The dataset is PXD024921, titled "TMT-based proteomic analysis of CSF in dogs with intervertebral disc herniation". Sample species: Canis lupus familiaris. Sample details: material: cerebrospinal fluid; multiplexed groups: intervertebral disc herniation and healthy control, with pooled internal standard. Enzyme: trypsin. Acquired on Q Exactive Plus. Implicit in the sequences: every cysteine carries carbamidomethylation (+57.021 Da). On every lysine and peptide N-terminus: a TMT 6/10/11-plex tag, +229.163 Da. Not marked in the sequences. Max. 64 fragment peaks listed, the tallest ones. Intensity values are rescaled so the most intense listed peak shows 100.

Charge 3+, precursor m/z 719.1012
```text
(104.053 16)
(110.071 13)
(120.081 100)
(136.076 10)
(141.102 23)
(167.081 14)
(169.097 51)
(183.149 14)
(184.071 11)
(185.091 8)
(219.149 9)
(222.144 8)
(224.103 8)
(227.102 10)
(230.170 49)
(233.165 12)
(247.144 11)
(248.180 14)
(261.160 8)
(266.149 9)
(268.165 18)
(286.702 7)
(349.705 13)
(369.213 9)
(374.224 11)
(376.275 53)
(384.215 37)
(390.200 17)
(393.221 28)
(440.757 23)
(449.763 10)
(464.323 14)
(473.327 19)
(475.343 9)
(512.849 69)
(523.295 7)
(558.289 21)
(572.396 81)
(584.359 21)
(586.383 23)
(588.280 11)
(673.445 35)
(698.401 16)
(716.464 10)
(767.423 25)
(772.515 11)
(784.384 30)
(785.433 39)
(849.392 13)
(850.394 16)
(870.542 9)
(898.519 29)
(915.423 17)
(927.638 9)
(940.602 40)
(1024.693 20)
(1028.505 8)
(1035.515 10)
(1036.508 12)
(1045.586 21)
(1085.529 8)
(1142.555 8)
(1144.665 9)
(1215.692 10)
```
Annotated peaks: 120.081 (Imm-F) | 230.170 (cleaved tag) | 268.165 (int VAP) | 286.702 (y3 2+) | 369.213 (int PAVT) | 374.224 (b2) | 376.275 (y1) | 475.343 (y2) | 572.396 (y3) | 584.359 (b4) | 673.445 (y4) | 698.401 (b5) | 767.423 (b6-H2O) | 772.515 (y5) | 785.433 (b6) | 898.519 (b7) | 940.602 (y7) | 1045.586 (b8) | 1144.665 (b9) | 1215.692 (b10)
Candidates, best first:
1. GSPINSLFVAPAVTPVK: 0.99
Theoretical neutral mass: 2154.2818 Da; Mass error: -0.0 ppm; From protein: Acid sphingomyelinase-like phosphodiesterase (SMPDL3A, A0A8C0MYI6); Location: 307-323; Species: Canis lupus; Precursor neutral mass: 2154.282 Da; Order not fixed by the main ion series: G1-S2, P3-I4, P11-A12